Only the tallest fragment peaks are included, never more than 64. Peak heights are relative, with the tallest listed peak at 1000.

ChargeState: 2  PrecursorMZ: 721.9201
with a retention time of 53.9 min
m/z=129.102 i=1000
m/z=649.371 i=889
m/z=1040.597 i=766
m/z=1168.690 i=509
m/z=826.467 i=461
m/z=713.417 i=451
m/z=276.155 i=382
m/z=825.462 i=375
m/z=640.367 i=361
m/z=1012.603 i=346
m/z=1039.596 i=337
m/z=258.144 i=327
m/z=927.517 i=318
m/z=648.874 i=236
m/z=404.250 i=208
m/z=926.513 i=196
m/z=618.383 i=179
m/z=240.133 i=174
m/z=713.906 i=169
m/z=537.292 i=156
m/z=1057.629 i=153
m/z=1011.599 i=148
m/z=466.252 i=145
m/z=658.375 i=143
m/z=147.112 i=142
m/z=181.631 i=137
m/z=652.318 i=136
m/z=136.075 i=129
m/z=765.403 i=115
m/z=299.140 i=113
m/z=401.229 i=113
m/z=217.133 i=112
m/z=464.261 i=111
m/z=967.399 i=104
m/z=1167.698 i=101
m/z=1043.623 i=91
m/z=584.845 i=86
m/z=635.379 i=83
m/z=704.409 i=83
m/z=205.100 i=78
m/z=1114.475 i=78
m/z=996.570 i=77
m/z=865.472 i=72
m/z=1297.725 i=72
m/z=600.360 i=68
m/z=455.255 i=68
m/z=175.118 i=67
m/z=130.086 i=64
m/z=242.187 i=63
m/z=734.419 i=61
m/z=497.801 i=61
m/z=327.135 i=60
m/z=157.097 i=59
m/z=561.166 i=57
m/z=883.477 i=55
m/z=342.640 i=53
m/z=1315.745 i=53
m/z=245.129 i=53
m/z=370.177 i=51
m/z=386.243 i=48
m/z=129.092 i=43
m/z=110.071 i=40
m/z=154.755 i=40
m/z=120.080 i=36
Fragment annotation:
m/z 147.11: y1
m/z 276.16: y2
m/z 404.25: y3
m/z 618.38: y5
m/z 245.13: b2
m/z 401.23: b3
m/z 825.46: b7
m/z 926.51: b8
m/z 1039.60: b9
m/z 1167.70: b10
m/z 648.87: b11^2
m/z 129.10: y1-H2O
m/z 130.09: y1-NH3
m/z 258.14: y2-H2O
m/z 386.24: y3-H2O
m/z 217.13: a2
m/z 1011.60: a9
m/z 713.42: prec-NH3^2
m/z 120.08: F immonium
Top candidate: FPRPVLDTLKEK
Match probability: 99%
Calculated monoisotopic mass: 1441.8293 Da
Matched intensity: 39%
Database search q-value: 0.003
Organism: Arabidopsis thaliana
Measured neutral mass: 1441.826 Da

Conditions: Biological source: Arabidopsis thaliana. Sample conditions: genotype: DCS2 overexpression (YFP tag); treatment: immunoprecipitation bait DCS2 (YFP tag). Protein cleavage by trypsin. For these measurements the instrument was Orbitrap Fusion and fragmentation was done by HCD.